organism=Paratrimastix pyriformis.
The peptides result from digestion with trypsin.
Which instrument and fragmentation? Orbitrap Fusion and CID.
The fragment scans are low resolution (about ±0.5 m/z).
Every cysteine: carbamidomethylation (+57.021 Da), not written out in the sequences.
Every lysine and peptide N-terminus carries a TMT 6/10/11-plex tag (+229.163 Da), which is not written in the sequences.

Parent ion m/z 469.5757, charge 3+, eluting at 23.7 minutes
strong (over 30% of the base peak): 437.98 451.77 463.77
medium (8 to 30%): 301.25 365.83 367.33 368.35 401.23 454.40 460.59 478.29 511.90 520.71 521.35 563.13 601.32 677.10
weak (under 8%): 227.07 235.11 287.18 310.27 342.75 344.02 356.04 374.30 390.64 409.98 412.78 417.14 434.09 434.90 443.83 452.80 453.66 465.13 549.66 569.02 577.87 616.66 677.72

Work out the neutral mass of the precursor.
1405.705 Da. Working: subtract the proton mass 1.00728 from the m/z, then multiply by 3.

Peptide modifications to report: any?
The answer is no.

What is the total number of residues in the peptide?
The peptide has 11 residues.

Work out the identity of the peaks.
- 310.27: y3 +GPH
- 478.29: y5 +PA
- 677.10: y7 +AQ
- 520.71: y10++ +PHE
- 367.33: b1 +H
- 601.32: b3 +PH
- 301.25: b3++
- 365.83: b4++ +E
- 401.23: b5++ +A
- 577.87: b9++
- 235.11: y2-H2O
- 511.90: y10-H2O++
- 463.77: prec-H2O+++

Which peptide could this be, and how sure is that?
1. HPHEAQPAGPH | 99%

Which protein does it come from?
Methionine synthase (PAPYR_5128, A0ABQ8UIL1), residues 365 to 375.